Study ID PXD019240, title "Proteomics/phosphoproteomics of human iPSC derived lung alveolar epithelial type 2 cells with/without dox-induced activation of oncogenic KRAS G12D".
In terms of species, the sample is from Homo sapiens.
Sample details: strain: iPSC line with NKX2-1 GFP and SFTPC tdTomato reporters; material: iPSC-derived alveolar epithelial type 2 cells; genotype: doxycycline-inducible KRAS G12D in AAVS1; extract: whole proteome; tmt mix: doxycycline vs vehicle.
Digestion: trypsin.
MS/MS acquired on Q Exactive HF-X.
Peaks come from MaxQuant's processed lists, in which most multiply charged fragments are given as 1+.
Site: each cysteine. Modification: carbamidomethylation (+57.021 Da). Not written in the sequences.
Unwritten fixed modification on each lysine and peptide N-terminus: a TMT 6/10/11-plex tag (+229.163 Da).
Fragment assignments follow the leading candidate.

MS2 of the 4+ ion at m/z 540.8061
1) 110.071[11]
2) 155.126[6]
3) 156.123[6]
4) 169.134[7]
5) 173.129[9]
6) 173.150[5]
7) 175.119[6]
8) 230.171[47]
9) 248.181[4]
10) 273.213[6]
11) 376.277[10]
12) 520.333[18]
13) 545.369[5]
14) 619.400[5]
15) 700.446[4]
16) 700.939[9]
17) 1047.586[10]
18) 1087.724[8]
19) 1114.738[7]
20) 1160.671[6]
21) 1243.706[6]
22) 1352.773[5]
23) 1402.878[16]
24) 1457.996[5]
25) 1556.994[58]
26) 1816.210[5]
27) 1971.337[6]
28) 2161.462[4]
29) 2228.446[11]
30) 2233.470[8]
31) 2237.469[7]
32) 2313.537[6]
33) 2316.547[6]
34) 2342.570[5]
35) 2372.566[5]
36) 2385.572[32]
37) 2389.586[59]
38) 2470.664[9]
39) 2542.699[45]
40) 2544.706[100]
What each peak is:
376.277: y1 +K
520.333: y3 +SG
619.400: y4 +V
1047.586: b6
1160.671: b7 +I
1243.706: b8-CH4SO
110.071: Imm-H
230.171: tag ion
Peptide: DSSGNKIM(+15.99)HPVSGK 0.90
Theoretical neutral mass: 2159.1977 Da; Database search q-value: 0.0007